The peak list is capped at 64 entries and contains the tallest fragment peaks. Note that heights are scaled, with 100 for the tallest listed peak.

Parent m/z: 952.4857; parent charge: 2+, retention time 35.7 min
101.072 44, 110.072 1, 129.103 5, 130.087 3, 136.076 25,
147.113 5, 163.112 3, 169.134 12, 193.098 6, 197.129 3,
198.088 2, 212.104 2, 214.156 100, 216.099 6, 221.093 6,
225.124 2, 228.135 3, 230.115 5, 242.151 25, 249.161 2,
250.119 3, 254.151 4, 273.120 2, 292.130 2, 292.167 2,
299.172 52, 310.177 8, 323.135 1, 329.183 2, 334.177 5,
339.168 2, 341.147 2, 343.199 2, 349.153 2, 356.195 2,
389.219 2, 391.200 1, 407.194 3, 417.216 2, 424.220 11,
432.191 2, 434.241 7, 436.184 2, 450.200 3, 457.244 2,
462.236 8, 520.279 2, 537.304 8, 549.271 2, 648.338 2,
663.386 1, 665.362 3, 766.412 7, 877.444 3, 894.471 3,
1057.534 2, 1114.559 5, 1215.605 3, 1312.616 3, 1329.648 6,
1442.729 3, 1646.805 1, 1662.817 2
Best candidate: (+57.02)-AIGYLNTGYQTQLNYK 75%; or other 25%
Ions assigned:
101.072 44 "a1", 110.072 1 "?", 129.103 5 "y1-18", 130.087 3 "y1-17", 136.076 25 "immonium Y",
147.113 5 "y1", 163.112 3 "?", 169.134 12 "?", 193.098 6 "internal-GY-28", 197.129 3 "?",
198.088 2 "internal-NT-18", 212.104 2 "internal-QT-18", 214.156 100 "a2", 216.099 6 "internal-NT", 221.093 6 "internal-GY",
225.124 2 "?", 228.135 3 "internal-LN", 230.115 5 "internal-QT", 242.151 25 "b2", 249.161 2 "?",
250.119 3 "?", 254.151 4 "?", 273.120 2 "internal-NTG", 292.130 2 "internal-YQ", 292.167 2 "y2-18",
299.172 52 "b3", 310.177 8 "y2", 323.135 1 "?", 329.183 2 "internal-LNT", 334.177 5 "internal-IGY",
339.168 2 "?", 341.147 2 "?", 343.199 2 "internal-TQL", 349.153 2 "internal-GYQ", 356.195 2 "internal-QLN",
389.219 2 "?", 391.200 1 "internal-YLN", 407.194 3 "y3-17", 417.216 2 "?", 424.220 11 "y3",
432.191 2 "?", 434.241 7 "a4", 436.184 2 "internal-NTGY", 450.200 3 "internal-TGYQ", 457.244 2 "internal-TQLN",
462.236 8 "b4", 520.279 2 "y4-17", 537.304 8 "y4", 549.271 2 "y9-17^2", 648.338 2 "y5-17",
663.386 1 "?", 665.362 3 "y5", 766.412 7 "y6", 877.444 3 "y7-17", 894.471 3 "y7",
1057.534 2 "y8", 1114.559 5 "y9", 1215.605 3 "y10", 1312.616 3 "y11-17", 1329.648 6 "y11",
1442.729 3 "y12", 1646.805 1 "?", 1662.817 2 "y14"

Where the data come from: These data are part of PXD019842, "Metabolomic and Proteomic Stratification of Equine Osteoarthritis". Taxon: Equus caballus. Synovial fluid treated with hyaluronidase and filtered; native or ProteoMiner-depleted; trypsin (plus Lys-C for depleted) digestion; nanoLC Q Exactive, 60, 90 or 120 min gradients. The sample: material: synovial fluid; extract: native (no depletion). The proteins were cleaved with trypsin. For these measurements the instrument was Q Exactive.